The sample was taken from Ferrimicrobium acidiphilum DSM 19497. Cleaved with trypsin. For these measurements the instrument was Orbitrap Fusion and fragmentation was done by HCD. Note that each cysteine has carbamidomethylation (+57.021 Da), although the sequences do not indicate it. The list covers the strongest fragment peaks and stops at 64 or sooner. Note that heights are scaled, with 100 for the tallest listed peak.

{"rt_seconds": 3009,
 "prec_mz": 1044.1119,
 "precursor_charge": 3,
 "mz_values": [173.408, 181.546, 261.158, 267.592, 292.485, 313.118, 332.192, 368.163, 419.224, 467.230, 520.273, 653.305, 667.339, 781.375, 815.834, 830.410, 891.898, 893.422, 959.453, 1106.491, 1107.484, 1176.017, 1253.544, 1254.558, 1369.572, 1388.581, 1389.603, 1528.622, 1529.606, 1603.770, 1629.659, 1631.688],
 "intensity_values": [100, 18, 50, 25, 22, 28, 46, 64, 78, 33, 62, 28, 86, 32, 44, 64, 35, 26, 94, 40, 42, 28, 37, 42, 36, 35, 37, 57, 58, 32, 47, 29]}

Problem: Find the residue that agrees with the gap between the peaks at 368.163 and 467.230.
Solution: Spacing 99.067 -> valine (V), residue mass 99.068.

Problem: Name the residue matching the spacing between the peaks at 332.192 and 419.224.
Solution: It works out to 87.032, which fits serine (S) (residue mass 87.032).

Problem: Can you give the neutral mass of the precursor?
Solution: It comes to 3129.314 Da, via (m/z − 1.00728) × 3.

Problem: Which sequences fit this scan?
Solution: YGFVWQGNSYEGLTCDFM[+15.9949]EYFTSAGGK [0.99]

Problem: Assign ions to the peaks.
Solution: 261.158 [y(3)], 332.192 [y(4)], 368.163 [b(3)], 419.224 [y(5)], 467.230 [b(4)], 520.273 [y(6)], 653.305 [b(5)], 667.339 [y(7)], 781.375 [b(6)], 830.410 [y(8)], 959.453 [y(9)], 1106.491 [y(10)], 1253.544 [y(11)], 1254.558 [y(11) iso1], 1388.581 [b(12)], 1528.622 [y(13)], 1629.659 [y(14)]

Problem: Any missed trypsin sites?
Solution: No site was missed.

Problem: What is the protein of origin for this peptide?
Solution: Putative ABC transporter-binding protein (FEAC_27220, A0A0D8FQH5), residues 204 to 230.

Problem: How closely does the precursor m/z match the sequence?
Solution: The calculated value is m/z 1044.1126, and the resulting error is -0.7 ppm.